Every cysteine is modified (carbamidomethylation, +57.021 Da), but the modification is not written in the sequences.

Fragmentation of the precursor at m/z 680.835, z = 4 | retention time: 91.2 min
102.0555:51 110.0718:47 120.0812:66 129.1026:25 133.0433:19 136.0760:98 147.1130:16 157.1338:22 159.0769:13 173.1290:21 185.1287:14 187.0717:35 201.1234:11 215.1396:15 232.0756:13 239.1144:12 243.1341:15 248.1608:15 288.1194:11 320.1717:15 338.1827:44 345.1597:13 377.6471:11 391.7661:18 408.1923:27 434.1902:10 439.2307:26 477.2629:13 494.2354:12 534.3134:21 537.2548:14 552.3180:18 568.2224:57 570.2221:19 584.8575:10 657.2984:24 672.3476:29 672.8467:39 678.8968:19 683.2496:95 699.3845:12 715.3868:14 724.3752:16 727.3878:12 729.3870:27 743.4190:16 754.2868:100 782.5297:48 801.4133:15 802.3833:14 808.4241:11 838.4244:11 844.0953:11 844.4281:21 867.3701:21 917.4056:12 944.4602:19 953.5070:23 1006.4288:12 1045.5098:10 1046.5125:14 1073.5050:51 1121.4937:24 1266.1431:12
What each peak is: y1 +K at 147.1130 | y8 at 953.5070 | y8²⁺ at 477.2629 | y14²⁺ at 808.4241 | b5 at 494.2354 | b6 +Y at 657.2984 | b9 +FSD at 1006.4288 | y1-H2O at 129.1026 | Imm-E at 102.0555 | Imm-H at 110.0718 | Imm-F at 120.0812 | Imm-Y at 136.0760
Possible sequences: {"HGGELYFSDVYASLEVPEDIKSHK": "90%"}
Mods: none; Theoretical neutral mass: 2719.3130 Da; Matched intensity: 25%; Cleavages seen: 6 of 23; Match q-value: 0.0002; Protein match: Arsenite methyltransferase (As3mt, Q91WU5); Position in protein: 178-201; Species: Mus musculus; Neutral mass: 2719.311 Da; Order not fixed by the main ion series: H1-L5, F7-D9, Y11-V16, P17-H23
Probable second peptide in the scan: SLHTLFGDKLCAIPNLRENYGELADCCTK (5+), giving b2 at 201.1234 | y2 at 248.1608 | b3 at 338.1827 | y3 at 408.1923 | b4 at 439.2307 | b5 at 552.3180 | y4 at 568.2224 | y5 at 683.2496 | b6 at 699.3845 | y6 at 754.2868 | y7 at 867.3701

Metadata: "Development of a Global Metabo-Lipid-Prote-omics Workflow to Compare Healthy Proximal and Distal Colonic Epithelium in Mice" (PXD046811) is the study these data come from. The sample analysed here came from Mus musculus. Conditions of this sample: genotype: wild type; health: healthy. The proteins had been digested by trypsin. Fragmentation: HCD; instrument: Q Exactive HF-X.